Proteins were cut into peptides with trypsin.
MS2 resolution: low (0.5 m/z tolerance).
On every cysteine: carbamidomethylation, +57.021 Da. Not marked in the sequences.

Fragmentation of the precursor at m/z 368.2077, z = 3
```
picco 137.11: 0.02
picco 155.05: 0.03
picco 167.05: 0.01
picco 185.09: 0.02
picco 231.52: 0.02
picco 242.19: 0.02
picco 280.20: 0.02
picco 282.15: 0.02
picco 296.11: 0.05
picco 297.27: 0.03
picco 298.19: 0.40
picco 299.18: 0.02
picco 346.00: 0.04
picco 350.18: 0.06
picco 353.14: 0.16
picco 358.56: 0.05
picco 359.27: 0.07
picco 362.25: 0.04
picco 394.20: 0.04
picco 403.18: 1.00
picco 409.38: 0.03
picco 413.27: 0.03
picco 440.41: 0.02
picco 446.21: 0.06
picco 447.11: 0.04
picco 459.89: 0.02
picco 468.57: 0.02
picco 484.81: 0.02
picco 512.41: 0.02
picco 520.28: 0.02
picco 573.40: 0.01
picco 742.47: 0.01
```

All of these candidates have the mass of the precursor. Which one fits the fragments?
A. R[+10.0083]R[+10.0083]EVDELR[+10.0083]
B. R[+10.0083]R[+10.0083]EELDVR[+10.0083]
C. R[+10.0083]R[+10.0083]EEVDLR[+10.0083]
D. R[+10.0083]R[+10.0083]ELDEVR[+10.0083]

The answer is R[+10.0083]R[+10.0083]EEVDLR[+10.0083], option C.

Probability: 99%
Fragment ions:
- 185.09: y1+
- 296.11: b4++
- 298.19: y2+
- 346.00: b5++
- 362.25: p-H2O+++
- 394.20: b6-H2O++
- 403.18: b6++
- 413.27: y3+